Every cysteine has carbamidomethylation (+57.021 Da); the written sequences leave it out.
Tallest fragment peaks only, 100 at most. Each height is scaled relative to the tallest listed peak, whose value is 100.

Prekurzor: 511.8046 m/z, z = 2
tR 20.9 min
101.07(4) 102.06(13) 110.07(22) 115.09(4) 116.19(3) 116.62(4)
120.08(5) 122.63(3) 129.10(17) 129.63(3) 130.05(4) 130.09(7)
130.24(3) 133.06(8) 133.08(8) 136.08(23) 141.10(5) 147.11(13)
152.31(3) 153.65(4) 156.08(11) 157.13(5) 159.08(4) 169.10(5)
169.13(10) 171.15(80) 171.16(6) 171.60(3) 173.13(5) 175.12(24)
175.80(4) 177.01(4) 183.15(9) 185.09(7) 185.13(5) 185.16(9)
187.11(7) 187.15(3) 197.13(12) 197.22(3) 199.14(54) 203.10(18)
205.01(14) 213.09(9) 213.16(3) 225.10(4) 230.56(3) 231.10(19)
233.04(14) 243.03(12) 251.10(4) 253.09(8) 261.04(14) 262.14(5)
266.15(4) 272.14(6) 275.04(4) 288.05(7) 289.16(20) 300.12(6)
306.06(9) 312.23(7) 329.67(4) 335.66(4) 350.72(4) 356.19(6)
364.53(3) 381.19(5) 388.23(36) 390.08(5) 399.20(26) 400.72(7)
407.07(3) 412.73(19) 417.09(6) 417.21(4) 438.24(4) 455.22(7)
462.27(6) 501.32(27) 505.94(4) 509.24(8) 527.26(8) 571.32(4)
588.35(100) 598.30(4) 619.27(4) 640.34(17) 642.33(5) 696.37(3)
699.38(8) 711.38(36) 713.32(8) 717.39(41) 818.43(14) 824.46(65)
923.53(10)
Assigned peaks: [(101.07, "immonium Q"), (110.07, "immonium H"), (129.10, "y1-H2O"), (130.09, "y1-NH3"), (147.11, "y1"), (171.15, "a2"), (199.14, "b2"), (262.14, "y2"), (312.23, "b3"), (356.19, "y6++"), (381.19, "y3-H2O"), (399.20, "y3"), (412.73, "y7++"), (462.27, "y8++"), (509.24, "y4-H2O"), (527.26, "y4"), (640.34, "y5"), (711.38, "y6"), (824.46, "y7"), (923.53, "y8")]
Assignment: VVLALQHDK
Assignment confidence: 99%
Close rivals: n/a
Modifications: none
Molecular formula: C46H79N13O13
Theoretical neutral mass: 1021.5920 Da
Share of listed intensity explained: 37%
Bond coverage: 8 of 8
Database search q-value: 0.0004
Protein match: Polyketide synthase Pks13 (pks13, I6X8D2)
Residues: 476-484
Precursor neutral mass: 1021.595 Da
Order not fixed by the main ion series: none

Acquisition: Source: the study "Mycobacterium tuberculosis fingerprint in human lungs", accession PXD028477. The study's record names Homo sapiens and Mycobacterium tuberculosis H37Rv. Conditions of this sample: material: exhaled breath condensate; extract: total protein, trypsin digest. Proteolytic enzyme: trypsin. MS/MS acquired on Q Exactive HF-X.